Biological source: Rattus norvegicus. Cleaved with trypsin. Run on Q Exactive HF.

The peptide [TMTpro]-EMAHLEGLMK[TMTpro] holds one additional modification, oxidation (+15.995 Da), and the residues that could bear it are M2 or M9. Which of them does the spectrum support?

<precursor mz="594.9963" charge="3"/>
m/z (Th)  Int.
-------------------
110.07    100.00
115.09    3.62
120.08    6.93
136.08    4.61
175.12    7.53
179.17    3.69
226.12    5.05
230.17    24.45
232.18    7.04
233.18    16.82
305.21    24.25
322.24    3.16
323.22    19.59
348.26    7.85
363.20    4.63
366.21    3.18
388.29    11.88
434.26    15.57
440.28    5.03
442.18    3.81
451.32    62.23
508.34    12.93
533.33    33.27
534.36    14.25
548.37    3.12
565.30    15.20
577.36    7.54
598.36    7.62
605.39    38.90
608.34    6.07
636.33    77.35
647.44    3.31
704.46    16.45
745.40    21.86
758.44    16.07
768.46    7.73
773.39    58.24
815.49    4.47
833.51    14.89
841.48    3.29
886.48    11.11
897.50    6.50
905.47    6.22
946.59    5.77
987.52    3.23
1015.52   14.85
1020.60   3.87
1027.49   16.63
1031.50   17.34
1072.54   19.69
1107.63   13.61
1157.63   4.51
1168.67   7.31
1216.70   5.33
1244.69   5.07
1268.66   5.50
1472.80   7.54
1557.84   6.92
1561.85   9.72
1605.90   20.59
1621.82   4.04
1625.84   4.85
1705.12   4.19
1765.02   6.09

Agreement with b3 at 636.33, b4 at 773.39 and b7 at 1072.54 is found for M9 but not for M2. Site assignment: M9 ([TMTpro]-EMAHLEGLM[Oxidation]K[TMTpro]).

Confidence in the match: secure
Annotation: 110.07: imm. H | 305.21: intact tag | 434.26: b1 | 451.32: y1 | 534.36: y2-CH4SO | 565.30: b2 | 598.36: y2 | 608.34: a3 | 636.33: b3 | 647.44: y3-CH4SO | 704.46: y4-CH4SO | 745.40: a4 | 768.46: y4 | 773.39: b4 | 833.51: y5-CH4SO | 886.48: b5 | 897.50: y5 | 946.59: y6-CH4SO | 987.52: a6 | 1015.52: b6 | 1072.54: b7 | 1268.66: b9-CH4SO